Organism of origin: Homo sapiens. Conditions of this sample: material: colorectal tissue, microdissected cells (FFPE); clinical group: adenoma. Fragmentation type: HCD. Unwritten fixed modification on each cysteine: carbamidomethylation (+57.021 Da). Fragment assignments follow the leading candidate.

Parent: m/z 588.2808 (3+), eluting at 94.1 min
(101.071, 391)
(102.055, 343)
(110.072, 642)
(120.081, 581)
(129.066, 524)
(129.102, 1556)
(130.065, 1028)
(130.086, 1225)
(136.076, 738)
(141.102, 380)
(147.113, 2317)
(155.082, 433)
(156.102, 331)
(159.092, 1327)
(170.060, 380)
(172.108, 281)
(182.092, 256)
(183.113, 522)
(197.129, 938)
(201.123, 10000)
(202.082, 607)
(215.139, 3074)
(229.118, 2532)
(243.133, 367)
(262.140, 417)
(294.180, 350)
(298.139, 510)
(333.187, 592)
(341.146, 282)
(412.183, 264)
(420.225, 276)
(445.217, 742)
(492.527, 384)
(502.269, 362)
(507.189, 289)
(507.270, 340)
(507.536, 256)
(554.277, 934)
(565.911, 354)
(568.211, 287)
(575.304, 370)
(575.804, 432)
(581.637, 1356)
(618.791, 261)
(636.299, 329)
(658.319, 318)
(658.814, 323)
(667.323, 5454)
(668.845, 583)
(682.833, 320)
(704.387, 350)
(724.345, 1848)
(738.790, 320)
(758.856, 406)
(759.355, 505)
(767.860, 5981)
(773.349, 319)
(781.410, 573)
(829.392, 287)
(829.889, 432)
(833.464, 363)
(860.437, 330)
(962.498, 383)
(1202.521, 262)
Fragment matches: y1 (147.113); y3 (420.225); y5 (636.299); y9^2+ (554.277); y10^2+ (618.791); y11^2+ (667.323); y12^2+ (724.345); y13^2+ (767.860); b2 (229.118); y1-H2O (129.102); y1-NH3 (130.086); y11-H2O^2+ (658.319); y11-NH3^2+ (658.814); y13-H2O^2+ (758.856); b3-H2O (298.139); b4-H2O (412.183); a2 (201.123); int SN (202.082); int NPE (341.146); Imm-E (102.055); Imm-W (159.092); y13-H2O^2+ 13C (759.355)
Interpretation: DLSNPESRVEESSWK
Confidence in the match: 0.99
Mods: none | Elemental formula: C74H115N21O29 | Mass error: +2.0 ppm | Share of listed intensity explained: 63% | Source protein: Rab15 effector protein (REP15, Q6BDI9) | Residues: 127-141 | Residues the ladder does not order: D1-L2, S7-E10, E11-S12, S13-W14